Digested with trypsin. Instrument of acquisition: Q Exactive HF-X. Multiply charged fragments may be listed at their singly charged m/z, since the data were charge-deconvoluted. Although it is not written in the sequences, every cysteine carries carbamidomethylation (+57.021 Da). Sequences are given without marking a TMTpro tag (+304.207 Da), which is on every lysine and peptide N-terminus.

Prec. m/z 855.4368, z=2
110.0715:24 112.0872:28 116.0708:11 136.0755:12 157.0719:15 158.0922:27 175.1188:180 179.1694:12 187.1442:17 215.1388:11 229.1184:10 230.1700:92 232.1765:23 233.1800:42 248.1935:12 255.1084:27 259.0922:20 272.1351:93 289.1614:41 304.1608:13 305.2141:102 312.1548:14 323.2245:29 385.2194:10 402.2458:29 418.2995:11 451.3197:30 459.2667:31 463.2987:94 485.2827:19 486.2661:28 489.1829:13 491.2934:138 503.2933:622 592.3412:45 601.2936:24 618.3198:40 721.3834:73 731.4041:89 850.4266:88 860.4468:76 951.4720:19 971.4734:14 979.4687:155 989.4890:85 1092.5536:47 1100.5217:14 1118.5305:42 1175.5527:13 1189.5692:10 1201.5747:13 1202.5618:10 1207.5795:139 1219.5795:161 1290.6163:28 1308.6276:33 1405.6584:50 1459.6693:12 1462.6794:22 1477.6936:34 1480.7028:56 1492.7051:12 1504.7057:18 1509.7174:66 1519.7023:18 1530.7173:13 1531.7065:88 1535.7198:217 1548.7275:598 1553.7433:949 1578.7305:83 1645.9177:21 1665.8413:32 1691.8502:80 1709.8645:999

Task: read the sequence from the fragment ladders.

The uncharged mass of the precursor at m/z 855.4368 (2+) is 1708.859 Da.

y ladder, starting at 19.018 for water plus a proton, read from the C-terminus:
y1 175.1188: +156.1010 = R
y2 289.1614: +114.0426 = N
y3 402.2458: +113.0844 = L/I
y4 503.2933: +101.0475 = T
y5 618.3198: +115.0265 = D
y6 731.4041: +113.0843 = L/I
y7 860.4468: +129.0427 = E
y8 989.4890: +129.0422 = E
y9 1118.5305: +129.0415 = E
y10 1219.5795: +101.0490 = T
MH+ - last y ion: 490.29 = W with the terminal +304.21

b ions read from the N-terminal end; the starting point is a proton (1.007):
b1 491.2934: +490.2861 = W with the terminal +304.21
b2 592.3412: +101.0478 = T
b3 721.3834: +129.0422 = E
b4 850.4266: +129.0432 = E
b5 979.4687: +129.0421 = E
b6 1092.5536: +113.0849 = L/I
b7 1207.5795: +115.0259 = D
b8 1308.6276: +101.0481 = T
Remaining mass between the last b ion and MH+ - H2O: 383.23 = residues left unassigned

WTEEELDTINR, calculated mass 1708.859 Da, is the peptide that was matched. Note that the steps do not separate L from I.

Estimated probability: 99%
Ions assigned:
y(1): 175.1188
y(2): 289.1614
y(3): 402.2458
y(4): 503.2933
y(5): 618.3198
y(6): 731.4041
y(7): 860.4468
y(8): 989.4890
y(9): 1118.5305
y(10): 1219.5795
b(1): 491.2934
b(2): 592.3412
b(3): 721.3834
b(4): 850.4266
b(5): 979.4687
b(6): 1092.5536
b(7): 1207.5795
b(8): 1308.6276
y(1)-NH3: 158.0922
y(2)-NH3: 272.1351
y(3)-NH3: 385.2194
y(4)-H2O: 485.2827
y(4)-NH3: 486.2661
y(5)-NH3: 601.2936
y(8)-H2O: 971.4734
y(9)-H2O: 1100.5217
y(10)-H2O: 1201.5747
y(10)-NH3: 1202.5618
b(7)-H2O: 1189.5692
b(8)-H2O: 1290.6163
a(1): 463.2987
a(5): 951.4720
precursor: 1709.8645
int. TEEE: 489.1829
imm R-NH3: 112.0872
cleaved tag: 305.2141